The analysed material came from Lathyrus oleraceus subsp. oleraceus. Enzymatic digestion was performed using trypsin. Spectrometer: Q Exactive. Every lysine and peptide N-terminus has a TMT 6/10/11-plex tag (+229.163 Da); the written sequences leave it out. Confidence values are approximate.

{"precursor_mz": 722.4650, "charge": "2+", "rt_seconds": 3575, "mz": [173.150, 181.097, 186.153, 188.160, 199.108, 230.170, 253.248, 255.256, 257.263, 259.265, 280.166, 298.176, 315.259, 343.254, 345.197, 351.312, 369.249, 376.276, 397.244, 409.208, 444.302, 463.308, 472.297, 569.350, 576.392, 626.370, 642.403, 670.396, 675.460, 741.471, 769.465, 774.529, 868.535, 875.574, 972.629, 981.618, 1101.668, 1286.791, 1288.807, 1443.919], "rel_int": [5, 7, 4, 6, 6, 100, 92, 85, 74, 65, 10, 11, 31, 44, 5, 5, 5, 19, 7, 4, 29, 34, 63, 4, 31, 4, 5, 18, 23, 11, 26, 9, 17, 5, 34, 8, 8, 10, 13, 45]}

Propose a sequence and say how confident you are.
  LEPTVVLSK (prob. 99%)

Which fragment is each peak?
376.28	y1
463.31	y2
576.39	y3
675.46	y4
774.53	y5
875.57	y6
972.63	y7
1101.67	y8
343.25	b1
472.30	b2
569.35	b3
670.40	b4
769.47	b5
868.54	b6
981.62	b7
315.26	a1
444.30	a2
642.40	a4
741.47	a5
1443.92	parent
181.10	int. PT-H2O
199.11	int. PT
280.17	int. PTV-H2O
298.18	int. PTV
397.24	int. PTVV
230.17	cleaved tag

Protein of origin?
Uncharacterized GPI-anchored protein At5g19230-like domain-containing protein (KIW84_030485, A0A9D4XPV0, Pisum sativum), residues 119 to 127.

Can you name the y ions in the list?
y1, y2, y3, y4, y5, y6, y7 and y8.

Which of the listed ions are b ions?
b1, b2, b3, b4, b5, b6 and b7.

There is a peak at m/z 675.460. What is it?
That peak, m/z 675.460, is y4: the last 4 residues (VLSK), charge 1+.